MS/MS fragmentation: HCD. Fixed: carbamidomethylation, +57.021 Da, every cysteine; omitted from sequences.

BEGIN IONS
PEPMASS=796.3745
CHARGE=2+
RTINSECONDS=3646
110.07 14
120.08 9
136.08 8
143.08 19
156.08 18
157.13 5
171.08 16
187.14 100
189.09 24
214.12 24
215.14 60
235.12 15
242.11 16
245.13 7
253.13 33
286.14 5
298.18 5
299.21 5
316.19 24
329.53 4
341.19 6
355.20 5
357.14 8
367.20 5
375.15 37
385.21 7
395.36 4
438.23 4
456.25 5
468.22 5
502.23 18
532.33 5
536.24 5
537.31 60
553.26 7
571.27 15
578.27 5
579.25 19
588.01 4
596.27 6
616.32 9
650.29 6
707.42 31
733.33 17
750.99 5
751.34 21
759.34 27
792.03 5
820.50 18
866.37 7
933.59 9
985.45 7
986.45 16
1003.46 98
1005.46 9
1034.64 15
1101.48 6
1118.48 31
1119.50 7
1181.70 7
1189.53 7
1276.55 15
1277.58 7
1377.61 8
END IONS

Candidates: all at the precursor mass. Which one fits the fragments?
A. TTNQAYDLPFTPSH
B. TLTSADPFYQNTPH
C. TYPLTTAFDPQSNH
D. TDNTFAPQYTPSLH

Choice B, TLTSADPFYQNTPH. For the b and y ions, the match counts are 1 for A, 13 for B, 1 for C and 2 for D.

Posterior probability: 99%
Peak annotations: 187.14 = a2, 1003.46 = y8, 215.14 = b2, 375.15 = int. TSAD, 253.13 = y2, 1118.48 = y9, 759.34 = y6, 189.09 = int. TS, 316.19 = b3, 751.34 = int. PFYQNT, 579.25 = y5-NH3, 502.23 = y8^2, 156.08 = y1, 171.08 = int. TS-H2O, 986.45 = y8-NH3, 571.27 = b6-H2O, 235.12 = y2-H2O, 1276.55 = y11, 110.07 = immonium H, 120.08 = immonium F, 136.08 = immonium Y, 1377.61 = y12, 1189.53 = y10, 245.13 = int. PF, 385.21 = b4-H2O, 985.45 = y8-H2O, 650.29 = int. PFYQN, 1101.48 = y9-NH3, 596.27 = y5, 578.27 = y5-H2O, 468.22 = y4, 298.18 = b3-H2O, 456.25 = b5-H2O